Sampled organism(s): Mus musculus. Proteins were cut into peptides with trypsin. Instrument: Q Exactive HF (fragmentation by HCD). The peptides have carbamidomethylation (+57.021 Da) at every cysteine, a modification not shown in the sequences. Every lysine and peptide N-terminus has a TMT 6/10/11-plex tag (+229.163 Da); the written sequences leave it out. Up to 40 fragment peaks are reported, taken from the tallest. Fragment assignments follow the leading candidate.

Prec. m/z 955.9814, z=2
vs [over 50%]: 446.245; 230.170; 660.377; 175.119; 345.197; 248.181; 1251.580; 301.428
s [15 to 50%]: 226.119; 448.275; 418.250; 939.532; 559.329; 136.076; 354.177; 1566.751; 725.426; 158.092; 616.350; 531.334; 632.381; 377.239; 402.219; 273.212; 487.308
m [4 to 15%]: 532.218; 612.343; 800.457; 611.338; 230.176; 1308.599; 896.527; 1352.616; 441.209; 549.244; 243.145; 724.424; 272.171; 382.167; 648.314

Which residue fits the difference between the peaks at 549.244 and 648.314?
Gap 99.070: valine (V), residue mass 99.068.

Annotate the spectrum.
{"446.245": "b2", "230.170": "intact tag", "660.377": "b4", "175.119": "y1", "345.197": "b1", "1251.580": "y10", "226.119": "int. PQ", "418.250": "a2", "559.329": "b3", "136.076": "Y immonium", "354.177": "int. PQQ", "1566.751": "y13", "158.092": "y1-NH3", "531.334": "a3", "632.381": "a4", "532.218": "y4-NH3", "1352.616": "y11", "441.209": "int. PQQS", "549.244": "y4", "648.314": "y5"}

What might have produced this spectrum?
DTITPQQSYVNMER
How sure: 0.99

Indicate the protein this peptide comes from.
Protein PALS2 (Pals2, Q9JLB0), residues 210 to 223.

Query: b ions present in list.
b1, b2, b3 and b4.

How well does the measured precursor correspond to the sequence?
Calculated m/z 955.9776 implies an error of +4.0 ppm.